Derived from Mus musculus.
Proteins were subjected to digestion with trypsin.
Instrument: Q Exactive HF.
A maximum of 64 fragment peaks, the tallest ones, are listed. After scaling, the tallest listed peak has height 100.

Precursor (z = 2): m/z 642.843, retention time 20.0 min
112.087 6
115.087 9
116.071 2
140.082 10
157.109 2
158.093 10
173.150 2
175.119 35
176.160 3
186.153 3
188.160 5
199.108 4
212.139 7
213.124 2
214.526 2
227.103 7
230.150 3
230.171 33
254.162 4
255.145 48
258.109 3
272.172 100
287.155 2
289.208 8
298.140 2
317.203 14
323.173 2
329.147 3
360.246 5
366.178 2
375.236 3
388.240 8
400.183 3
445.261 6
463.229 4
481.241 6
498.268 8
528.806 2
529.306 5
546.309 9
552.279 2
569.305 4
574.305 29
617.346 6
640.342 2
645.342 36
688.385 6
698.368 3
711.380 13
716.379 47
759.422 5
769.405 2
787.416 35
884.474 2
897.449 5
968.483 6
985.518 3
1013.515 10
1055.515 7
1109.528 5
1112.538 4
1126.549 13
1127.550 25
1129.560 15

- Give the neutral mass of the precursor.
  It comes to 1283.671 Da, via (m/z − 1.00728) × 2.

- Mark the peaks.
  {"175.119": "y1+ +R", "272.172": "y2+ +P", "498.268": "y4+ +PE", "569.305": "y5+ +A", "640.342": "y6+ +A", "711.380": "y7+ +A", "897.449": "y9+ +GE", "968.483": "y10+ +A", "317.203": "b1+ +[+229.1629]-S", "388.240": "b2+ +A", "445.261": "b3+ +G", "574.305": "b4+ +E", "645.342": "b5+ +A", "716.379": "b6+ +A", "787.416": "b7+ +A", "884.474": "b8+ +P", "1013.515": "b9+ +E", "157.109": "y1-H2O+", "158.093": "y1-NH3+", "254.162": "y2-H2O+", "255.145": "y2-NH3+", "481.241": "y4-NH3+", "552.279": "y5-NH3+", "698.368": "b6-H2O+", "769.405": "b7-H2O+", "289.208": "a1+", "360.246": "a2+", "546.309": "a4+", "617.346": "a5+", "688.385": "a6+", "759.422": "a7+", "985.518": "a9+", "199.108": "internal PE-CO", "227.103": "internal PE", "258.109": "internal AGE", "298.140": "internal APE", "329.147": "internal AGEA", "112.087": "R-NH3 immonium", "230.171": "intact tag"}

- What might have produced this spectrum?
  [+229.1629]-SAGEAAAPEPR, almost certain

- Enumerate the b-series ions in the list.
  b1, b2, b3, b4, b5, b6, b7, b8 and b9.

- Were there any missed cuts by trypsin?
  No missed cleavages.

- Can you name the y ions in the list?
  y1, y2, y4, y5, y6, y7, y9 and y10.